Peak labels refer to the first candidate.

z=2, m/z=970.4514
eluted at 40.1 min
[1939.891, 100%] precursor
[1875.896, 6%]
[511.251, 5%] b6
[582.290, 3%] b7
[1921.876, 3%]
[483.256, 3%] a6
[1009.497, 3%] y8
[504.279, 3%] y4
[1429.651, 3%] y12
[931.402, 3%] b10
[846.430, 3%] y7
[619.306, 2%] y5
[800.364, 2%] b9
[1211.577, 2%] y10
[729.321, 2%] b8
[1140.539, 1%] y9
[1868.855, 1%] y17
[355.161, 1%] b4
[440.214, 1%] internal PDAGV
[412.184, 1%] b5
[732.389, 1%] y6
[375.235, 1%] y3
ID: APDAGVAM(ox)AMYNLDESIR
Confidence: very strong, 99%
Also possible: -
PTMs: oxidation on M8
Molecular formula: C81H130N22O29S2
Theoretical neutral mass: 1938.8815 Da
Precursor mass error: +3.5 ppm
Bonds covered: 13 of 17
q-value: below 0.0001
Neutral mass: 1938.888 Da

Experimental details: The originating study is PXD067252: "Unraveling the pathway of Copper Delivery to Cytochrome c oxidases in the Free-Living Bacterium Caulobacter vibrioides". The sample derives from Caulobacter vibrioides NA1000. Proteins were subjected to digestion with trypsin. MS/MS acquired on timsTOF Pro.